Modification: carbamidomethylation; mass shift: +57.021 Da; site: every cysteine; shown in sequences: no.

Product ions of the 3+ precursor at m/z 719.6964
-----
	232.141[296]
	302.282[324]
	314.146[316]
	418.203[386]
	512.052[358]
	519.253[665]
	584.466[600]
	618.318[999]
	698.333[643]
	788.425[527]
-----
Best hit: FADQHVPGSPFSVK(ac)VTGEGR (0.90)
Mods: acetylation on K14
Elemental formula: C96H145N27O30
Calculated mass: 2156.0651 Da
Matched intensity: 69%
Bond coverage: 6 of 19
Taxon: Homo sapiens
Observed mass: 2156.067 Da
Order not shown by the fragments: F1-V6, P7-V13, G17-E18, G19-R20
Assigned peaks:
y2	232.141
y4	418.203
y5	519.253
y6	618.318
y7	788.425
b6	698.333

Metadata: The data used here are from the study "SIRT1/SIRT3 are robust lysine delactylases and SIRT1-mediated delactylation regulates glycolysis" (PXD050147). Sample from Homo sapiens. Conditions of this sample: strain: HepG2; material: cells; health: hepatoblastoma; genotype: wild type; extract: lysine acetylation peptide enrichment (pan anti-Kac). For digestion, trypsin was used. Which instrument and fragmentation? Q Exactive HF and HCD.